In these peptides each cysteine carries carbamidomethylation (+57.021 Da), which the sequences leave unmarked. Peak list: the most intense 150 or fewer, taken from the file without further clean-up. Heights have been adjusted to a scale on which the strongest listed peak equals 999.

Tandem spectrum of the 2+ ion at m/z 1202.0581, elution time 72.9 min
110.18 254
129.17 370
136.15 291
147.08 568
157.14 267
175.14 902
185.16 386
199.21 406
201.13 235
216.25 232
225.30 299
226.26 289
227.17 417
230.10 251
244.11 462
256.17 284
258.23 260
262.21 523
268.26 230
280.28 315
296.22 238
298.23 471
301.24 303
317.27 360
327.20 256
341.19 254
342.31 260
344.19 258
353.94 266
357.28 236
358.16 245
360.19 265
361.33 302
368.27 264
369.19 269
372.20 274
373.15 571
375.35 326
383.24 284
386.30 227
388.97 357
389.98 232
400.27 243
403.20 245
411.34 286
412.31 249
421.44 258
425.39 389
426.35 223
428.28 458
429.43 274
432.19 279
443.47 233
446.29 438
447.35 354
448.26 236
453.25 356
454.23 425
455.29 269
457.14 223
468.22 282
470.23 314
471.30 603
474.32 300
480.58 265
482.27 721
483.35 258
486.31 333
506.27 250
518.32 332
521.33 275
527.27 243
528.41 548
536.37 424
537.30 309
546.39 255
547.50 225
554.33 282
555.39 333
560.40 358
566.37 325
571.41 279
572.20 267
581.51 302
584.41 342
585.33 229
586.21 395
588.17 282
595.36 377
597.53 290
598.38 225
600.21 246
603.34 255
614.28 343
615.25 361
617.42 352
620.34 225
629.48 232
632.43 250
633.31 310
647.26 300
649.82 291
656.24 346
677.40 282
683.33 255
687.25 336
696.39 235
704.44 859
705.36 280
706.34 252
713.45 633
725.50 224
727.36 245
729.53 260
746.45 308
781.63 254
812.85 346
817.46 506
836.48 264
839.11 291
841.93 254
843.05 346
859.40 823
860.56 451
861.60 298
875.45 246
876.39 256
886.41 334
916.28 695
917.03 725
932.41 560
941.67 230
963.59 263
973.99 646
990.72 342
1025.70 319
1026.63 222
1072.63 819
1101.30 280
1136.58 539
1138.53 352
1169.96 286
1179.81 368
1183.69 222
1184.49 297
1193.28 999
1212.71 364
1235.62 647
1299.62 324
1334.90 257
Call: LLNEENYEVYGM[+15.9949]DIGSNAISR
Confidence: confident, 99%
Calculated monoisotopic mass: 2402.1060 Da | Error: -1.8 ppm | Bond coverage: 16 of 20 | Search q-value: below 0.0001
Ions assigned:
* 1193.28 = prec-18^2
* 175.14 = y1
* 704.44 = y7
* 859.40 = b7-17
* 713.45 = b6
* 932.41 = y9
* 1136.58 = y11
* 262.21 = y2
* 817.46 = y8
* 860.56 = b7-17+i
* 446.29 = y4
* 227.17 = b2
* 199.21 = a2
* 560.40 = y5
* 453.25 = b4-17
* 375.35 = y3
* 1299.62 = y12
* 470.23 = b4
* 647.26 = y6
* 136.15 = imm Y
* 705.36 = y7+i
* 571.41 = a5
* 157.14 = y1-18
* 876.39 = b7
* 341.19 = b3
* 357.28 = y3-18
* 696.39 = b6-17

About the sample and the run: Sample from Salmonella phage SPN3US. The peptides come from proteins digested with trypsin. Data acquired on Orbitrap Fusion Lumos. Low-resolution MS/MS; allow 0.5 m/z on fragment masses.